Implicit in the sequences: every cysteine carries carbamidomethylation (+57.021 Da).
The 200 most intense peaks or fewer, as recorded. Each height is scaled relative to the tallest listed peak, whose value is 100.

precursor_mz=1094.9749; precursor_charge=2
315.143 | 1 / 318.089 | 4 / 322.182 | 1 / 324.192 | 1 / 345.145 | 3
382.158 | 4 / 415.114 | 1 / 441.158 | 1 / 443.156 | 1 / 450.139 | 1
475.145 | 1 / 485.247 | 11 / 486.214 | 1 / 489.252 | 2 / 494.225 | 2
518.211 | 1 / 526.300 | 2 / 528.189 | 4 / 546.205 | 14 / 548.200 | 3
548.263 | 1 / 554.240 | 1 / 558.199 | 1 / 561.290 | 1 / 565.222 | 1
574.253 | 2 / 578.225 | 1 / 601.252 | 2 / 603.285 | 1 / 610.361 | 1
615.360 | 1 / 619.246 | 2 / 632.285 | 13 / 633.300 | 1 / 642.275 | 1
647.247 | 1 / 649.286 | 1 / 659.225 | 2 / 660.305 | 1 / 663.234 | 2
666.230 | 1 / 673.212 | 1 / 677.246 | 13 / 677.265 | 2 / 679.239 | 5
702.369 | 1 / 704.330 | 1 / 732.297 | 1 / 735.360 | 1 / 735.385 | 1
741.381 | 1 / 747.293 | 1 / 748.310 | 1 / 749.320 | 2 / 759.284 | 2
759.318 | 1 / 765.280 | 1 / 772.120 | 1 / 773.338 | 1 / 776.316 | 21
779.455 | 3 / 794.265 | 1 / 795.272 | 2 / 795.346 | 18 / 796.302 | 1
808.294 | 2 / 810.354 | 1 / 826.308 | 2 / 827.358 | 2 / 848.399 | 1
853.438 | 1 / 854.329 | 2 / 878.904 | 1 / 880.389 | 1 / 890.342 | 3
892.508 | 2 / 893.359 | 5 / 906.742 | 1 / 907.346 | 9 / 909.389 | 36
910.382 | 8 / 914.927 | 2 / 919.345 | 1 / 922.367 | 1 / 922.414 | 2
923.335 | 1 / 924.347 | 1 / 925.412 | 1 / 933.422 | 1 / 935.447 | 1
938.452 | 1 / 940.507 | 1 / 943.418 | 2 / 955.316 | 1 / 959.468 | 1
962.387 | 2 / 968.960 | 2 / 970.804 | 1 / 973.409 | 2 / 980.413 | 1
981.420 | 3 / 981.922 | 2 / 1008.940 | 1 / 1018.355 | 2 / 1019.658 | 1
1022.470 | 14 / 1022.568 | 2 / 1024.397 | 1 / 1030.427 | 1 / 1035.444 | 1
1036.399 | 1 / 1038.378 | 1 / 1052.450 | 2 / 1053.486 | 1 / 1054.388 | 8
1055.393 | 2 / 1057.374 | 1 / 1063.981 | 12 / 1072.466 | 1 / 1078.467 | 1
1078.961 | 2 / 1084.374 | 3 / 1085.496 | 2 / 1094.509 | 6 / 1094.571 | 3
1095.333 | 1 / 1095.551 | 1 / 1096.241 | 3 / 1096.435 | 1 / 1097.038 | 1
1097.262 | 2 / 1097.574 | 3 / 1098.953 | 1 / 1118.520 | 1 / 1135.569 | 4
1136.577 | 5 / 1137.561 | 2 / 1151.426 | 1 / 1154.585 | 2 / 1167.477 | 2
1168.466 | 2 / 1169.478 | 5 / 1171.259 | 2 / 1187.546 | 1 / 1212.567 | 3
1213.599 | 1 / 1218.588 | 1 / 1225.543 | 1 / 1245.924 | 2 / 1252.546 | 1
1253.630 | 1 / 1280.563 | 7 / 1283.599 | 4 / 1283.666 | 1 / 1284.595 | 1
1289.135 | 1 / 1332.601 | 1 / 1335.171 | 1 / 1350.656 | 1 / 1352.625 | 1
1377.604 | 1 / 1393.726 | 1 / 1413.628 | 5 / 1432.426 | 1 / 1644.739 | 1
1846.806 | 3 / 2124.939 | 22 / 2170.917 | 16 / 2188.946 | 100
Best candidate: DLDSDMVMM(+15.99)LINYM(+15.99)YFR - fairly confident
Modifications: oxidation on M9 and oxidation on M14; Molecular formula: C95H145N21O30S4; Mass error: +0.2 ppm; Intensity explained: 51%; Bonds covered: 11 of 16; Observed mass: 2187.935 Da; Residues whose order the peaks leave open: D1-D5, F16-R17
Fragment annotation:
322.18	y2
485.25	y3
518.21	a5
528.19	b5-H2O
546.21	b5
632.29	y4
659.23	b6-H2O
677.25	b6
776.32	b7
795.35	y5
907.35	b8
909.39	y6
1022.47	y7
1054.39	b9
1055.39	b9 iso1
1118.52	y8-NH3
1135.57	y8
1136.58	y8 iso1
1167.48	b10
1218.59	y9-CH4SO
1280.56	b11
1413.63	y10
2188.95	prec

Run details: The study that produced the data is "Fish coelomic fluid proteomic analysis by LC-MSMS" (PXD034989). Protein digestion was performed with trypsin. Instrument used: timsTOF Pro.